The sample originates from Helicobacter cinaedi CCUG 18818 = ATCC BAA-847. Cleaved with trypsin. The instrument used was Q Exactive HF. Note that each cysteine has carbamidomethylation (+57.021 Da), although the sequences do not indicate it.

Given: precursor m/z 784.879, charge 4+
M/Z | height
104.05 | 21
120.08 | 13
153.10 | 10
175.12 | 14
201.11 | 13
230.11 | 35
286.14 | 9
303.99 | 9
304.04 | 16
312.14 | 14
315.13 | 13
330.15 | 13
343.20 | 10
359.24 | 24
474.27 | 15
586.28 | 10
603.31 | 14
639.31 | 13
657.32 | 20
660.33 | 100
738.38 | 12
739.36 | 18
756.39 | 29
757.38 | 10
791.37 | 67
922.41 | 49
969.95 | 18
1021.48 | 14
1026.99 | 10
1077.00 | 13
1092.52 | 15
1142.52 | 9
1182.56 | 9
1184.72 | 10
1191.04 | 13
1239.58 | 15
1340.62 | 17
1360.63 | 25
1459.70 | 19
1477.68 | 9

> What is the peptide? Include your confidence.
#1 TQLQDAVPMTLGQEFHTFAVMMGEDIAR (confidence 0.99)

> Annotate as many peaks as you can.
104.05 [imm. M], 120.08 [imm. F], 175.12 [y_1], 230.11 [b_2], 286.14 [internal DAV], 312.14 [internal PMT-18], 315.13 [internal QDA], 330.15 [internal PMT], 343.20 [b_3], 359.24 [y_3], 474.27 [y_4], 586.28 [b_5], 603.31 [y_5], 639.31 [b_6-18], 657.32 [b_6], 660.33 [y_6], 738.38 [b_7-18], 756.39 [b_7], 791.37 [y_7], 922.41 [y_8], 969.95 [y_17^2+], 1021.48 [y_9], 1077.00 [y_19^2+], 1092.52 [y_10], 1142.52 [y_20^2+], 1239.58 [y_11], 1340.62 [y_12], 1477.68 [y_13]

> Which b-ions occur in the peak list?
b2, b3, b5, b6 and b7.

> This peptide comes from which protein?
Aspartate ammonia-lyase (aspA, A0AAI8QH55), residues 187 to 214.

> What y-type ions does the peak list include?
y1, y3, y4, y5, y6, y7, y8, y9, y10, y11, y12, y13, y17, y19 and y20.